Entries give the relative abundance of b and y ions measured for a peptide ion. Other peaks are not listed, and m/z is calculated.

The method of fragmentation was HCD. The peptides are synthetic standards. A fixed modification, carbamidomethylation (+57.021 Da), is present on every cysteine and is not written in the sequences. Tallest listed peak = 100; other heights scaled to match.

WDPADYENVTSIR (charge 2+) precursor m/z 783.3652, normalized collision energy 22
picco 175.12: 2 = y1
picco 302.11: 6 = b2
picco 375.24: 2 = y3
picco 476.28: 3 = y4
picco 585.23: 1 = b5
picco 632.81: 100 = y11++
picco 689.39: 2 = y6
picco 690.33: 4 = y12++
picco 748.29: 2 = b6
picco 818.44: 3 = y7
picco 981.50: 5 = y8
picco 1096.53: 5 = y9
picco 1167.56: 3 = y10
picco 1264.62: 14 = y11

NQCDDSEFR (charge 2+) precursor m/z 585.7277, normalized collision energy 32
picco 175.12: 35 = y1
picco 243.11: 23 = b2
picco 322.19: 39 = y2
picco 451.23: 6 = y3
picco 538.26: 32 = y4
picco 653.29: 33 = y5
picco 768.32: 53 = y6
picco 928.35: 100 = y7

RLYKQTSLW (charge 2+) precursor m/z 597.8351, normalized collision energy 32
picco 205.10: 100 = y1
picco 270.19: 13 = b2
picco 318.18: 35 = y2
picco 395.73: 10 = b6++
picco 433.26: 46 = b3
picco 439.25: 19 = b7++
picco 495.79: 38 = b8++
picco 561.35: 41 = b4
picco 689.41: 36 = b5
picco 790.46: 17 = b6
picco 877.49: 40 = b7
picco 990.57: 34 = b8